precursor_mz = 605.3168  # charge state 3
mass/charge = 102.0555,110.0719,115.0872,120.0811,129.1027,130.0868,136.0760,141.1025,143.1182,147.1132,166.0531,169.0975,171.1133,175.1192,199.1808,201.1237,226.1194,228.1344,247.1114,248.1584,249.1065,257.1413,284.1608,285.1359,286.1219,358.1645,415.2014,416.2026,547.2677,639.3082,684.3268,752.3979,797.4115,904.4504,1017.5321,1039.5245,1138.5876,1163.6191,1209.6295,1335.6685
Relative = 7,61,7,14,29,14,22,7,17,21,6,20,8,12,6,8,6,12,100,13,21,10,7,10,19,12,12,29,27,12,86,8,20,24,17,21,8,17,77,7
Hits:
#1 HFYVHLLNNNTNVTK (near certain, 99%)
Modifications: none
Molecular formula: C82H124N24O23
Theoretical neutral mass: 1812.9271 Da
Matched intensity: 48%
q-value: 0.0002
Species: Trypanosoma brucei
Neutral mass: 1812.929 Da
Peak identities: 110.0719 -> immonium H, 120.0811 -> immonium F, 129.1027 -> y1-H2O+, 130.0868 -> y1-NH3+, 136.0760 -> immonium Y, 147.1132 -> y1+, 201.1237 -> int VT, 228.1344 -> int LN, 248.1584 -> y2+, 257.1413 -> a2+, 285.1359 -> b2+, 547.2677 -> b4+, 684.3268 -> b5+, 797.4115 -> b6+, 904.4504 -> y8+, 1017.5321 -> y9+, 1138.5876 -> b9+, 1335.6685 -> b11-H2O+

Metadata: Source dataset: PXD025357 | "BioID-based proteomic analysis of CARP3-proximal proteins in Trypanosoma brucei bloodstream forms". Origin (species): Trypanosoma brucei. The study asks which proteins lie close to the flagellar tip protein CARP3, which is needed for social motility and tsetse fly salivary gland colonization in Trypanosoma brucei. Sample conditions: material: cells; time: bloodstream form. Proteolysis: trypsin. MS instrument: Q Exactive. Where isotope peaks gave a fragment's charge, it was converted to its singly charged m/z.